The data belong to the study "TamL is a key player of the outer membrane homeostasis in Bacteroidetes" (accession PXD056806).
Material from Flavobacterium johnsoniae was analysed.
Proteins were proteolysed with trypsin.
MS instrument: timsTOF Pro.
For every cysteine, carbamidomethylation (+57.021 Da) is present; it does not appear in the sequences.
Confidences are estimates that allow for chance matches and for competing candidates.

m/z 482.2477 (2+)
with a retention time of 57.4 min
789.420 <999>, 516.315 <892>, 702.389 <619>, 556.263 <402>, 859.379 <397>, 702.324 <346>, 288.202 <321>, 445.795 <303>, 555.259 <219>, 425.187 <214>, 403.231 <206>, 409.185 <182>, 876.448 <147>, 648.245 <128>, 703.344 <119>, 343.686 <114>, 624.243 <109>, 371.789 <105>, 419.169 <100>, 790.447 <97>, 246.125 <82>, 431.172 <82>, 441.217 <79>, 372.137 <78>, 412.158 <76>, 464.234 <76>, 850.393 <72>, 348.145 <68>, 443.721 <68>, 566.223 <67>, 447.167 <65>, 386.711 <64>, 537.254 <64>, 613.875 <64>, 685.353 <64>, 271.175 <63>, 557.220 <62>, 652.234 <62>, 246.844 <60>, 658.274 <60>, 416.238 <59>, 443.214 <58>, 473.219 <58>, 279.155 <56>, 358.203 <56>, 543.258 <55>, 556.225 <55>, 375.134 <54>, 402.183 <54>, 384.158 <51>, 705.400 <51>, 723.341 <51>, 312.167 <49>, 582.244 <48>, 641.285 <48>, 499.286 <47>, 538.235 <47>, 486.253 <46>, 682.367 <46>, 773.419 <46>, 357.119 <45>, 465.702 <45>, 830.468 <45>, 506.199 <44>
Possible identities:
* SSSWLDIR, probability 99%
Formula: C42H66N12O14
Theoretical neutral mass: 962.4821 Da
Share of listed intensity explained: 41%
Bond coverage: 6 of 7
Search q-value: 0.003
Source protein: Susd and RagB outer membrane lipoprotein (SAMN05444388_10227, A0A1M5IBB6)
Protein's organism: Flavobacterium johnsoniae
Observed mass: 962.481 Da
Interpreted peaks: 271.175 is y2-NH3; 288.202 is y2; 386.711 is y6-NH3(2+); 403.231 is y3; 499.286 is y4-NH3; 516.315 is y4; 543.258 is b5-H2O; 658.274 is b6-H2O; 685.353 is y5-NH3; 702.389 is y5; 789.420 is y6; 876.448 is y7